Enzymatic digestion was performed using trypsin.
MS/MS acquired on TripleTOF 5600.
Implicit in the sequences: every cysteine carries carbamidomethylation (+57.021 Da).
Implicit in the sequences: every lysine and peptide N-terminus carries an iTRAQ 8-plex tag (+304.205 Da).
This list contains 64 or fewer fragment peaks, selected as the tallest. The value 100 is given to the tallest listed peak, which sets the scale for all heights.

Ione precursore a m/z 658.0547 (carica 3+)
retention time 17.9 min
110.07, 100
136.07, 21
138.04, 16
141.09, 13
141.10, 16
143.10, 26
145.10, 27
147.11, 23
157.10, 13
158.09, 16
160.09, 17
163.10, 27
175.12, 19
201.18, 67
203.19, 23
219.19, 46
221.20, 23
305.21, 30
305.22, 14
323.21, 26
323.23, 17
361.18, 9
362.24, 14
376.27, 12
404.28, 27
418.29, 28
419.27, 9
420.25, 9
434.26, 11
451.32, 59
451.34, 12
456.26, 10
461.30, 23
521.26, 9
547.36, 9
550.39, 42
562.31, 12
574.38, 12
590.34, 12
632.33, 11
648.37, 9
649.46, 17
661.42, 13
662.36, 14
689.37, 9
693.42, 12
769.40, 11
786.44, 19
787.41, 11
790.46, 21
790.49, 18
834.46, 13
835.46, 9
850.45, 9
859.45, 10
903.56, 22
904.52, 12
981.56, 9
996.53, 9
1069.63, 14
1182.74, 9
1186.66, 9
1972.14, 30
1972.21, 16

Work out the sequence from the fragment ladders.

Given a precursor m/z of 658.0547 and a charge of 3+, the neutral mass equals 1971.142 Da.

The y ions, taken from the C-terminus, build up from water plus a proton (19.018):
y1 451.32: +432.30 = K(+304.21)
y2 550.39: +99.07 = V
y3 649.46: +99.07 = V
y? 1069.63: +420.17 = residues not identified by this step
How far from the last y ion to MH+? 902.52 = residues not identified by this step

From the N-terminus, the b series, with one proton (1.007) as its origin:
b1 404.28: +403.27 = V with the terminal +304.21
b2 461.30: +57.02 = G
b3 574.38: +113.08 = L/I
b4 661.42: +87.04 = S
b5 790.46: +129.04 = E
b6 903.56: +113.10 = L/I

That gives VGLSEL<gap 420.17>VVK; these steps do not settle the rest. Each L may be isoleucine.

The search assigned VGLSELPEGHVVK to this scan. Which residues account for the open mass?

420.17 = PEGH (calculated 420.176)
Peptide mass: 1971.161 Da (calculated).

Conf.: 99%
Ion assignments: y1 451.32, y2 550.39, y3 649.46, y7 1069.63, y8 1182.74, b1 404.28, b2 461.30, b3 574.38, b4 661.42, b5 790.46, b6 903.56, b9 1186.66, b10^2 662.36, imm(H) 110.07